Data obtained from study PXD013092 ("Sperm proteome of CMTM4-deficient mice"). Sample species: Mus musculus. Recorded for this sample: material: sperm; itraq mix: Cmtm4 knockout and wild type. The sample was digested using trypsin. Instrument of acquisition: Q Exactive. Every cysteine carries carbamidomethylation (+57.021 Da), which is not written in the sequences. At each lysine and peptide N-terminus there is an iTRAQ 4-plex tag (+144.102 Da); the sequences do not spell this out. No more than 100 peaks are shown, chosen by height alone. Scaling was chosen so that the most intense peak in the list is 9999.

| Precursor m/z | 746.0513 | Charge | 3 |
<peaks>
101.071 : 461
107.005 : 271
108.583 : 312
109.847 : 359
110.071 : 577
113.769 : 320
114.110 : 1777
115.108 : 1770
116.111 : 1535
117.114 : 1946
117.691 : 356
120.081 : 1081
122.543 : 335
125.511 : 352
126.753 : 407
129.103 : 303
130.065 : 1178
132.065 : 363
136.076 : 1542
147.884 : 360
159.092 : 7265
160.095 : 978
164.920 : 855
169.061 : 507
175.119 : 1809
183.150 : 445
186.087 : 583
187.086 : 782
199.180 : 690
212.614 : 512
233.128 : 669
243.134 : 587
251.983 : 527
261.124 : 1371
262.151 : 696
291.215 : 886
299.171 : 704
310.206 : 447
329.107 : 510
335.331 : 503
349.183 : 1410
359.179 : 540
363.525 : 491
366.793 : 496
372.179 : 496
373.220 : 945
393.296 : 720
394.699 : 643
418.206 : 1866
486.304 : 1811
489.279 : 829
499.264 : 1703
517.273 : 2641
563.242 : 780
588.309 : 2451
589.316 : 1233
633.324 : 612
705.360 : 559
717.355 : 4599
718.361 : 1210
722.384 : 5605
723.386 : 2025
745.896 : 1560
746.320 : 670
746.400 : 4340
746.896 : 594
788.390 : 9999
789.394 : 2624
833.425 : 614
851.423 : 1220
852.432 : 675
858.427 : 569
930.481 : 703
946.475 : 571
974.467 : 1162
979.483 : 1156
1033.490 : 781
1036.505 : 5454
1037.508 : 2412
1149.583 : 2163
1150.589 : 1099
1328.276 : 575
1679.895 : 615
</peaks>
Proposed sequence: DASVAEAWLLGQEPYLSSR
Assignment confidence: firm, 99%
Competing matches: none
Modifications: only the fixed ones | Error: +1.2 ppm | Backbone bonds with an ion: 14 of 18 | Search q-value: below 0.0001 | Protein: Spectrin beta chain, non-erythrocytic 1 (Sptbn1, Q62261) | Residues: 2025-2043 | Organism: Mus musculus | Measured neutral mass: 2235.132 Da | Stretches of unproven order: D1-S3, P14-L16
What each peak is:
788.390  b7+
159.092  imm(W)
722.384  y6+
1036.505  y9+
717.355  b6+
517.273  b4+
789.394  b7+ isotope
588.309  b5+
1037.508  y9+ isotope
1149.583  y10+
723.386  y6+ isotope
117.114  reporter
418.206  b3+
175.119  y1+
114.110  reporter
115.108  reporter
499.264  b4-H2O+
136.076  imm(Y)
116.111  reporter
349.183  y3+
261.124  internal-PY
589.316  b5+ isotope
851.423  y7+
718.361  b6+ isotope
974.467  b8+
979.483  y8+
1150.589  y10+ isotope
160.095  imm(W) isotope
489.279  a4+
299.171  internal-LGQ
262.151  y2+
852.432  y7+ isotope
233.128  internal-PY-CO
186.087  internal-GQ
946.475  a8+
705.360  y6-NH3+
101.071  imm(Q)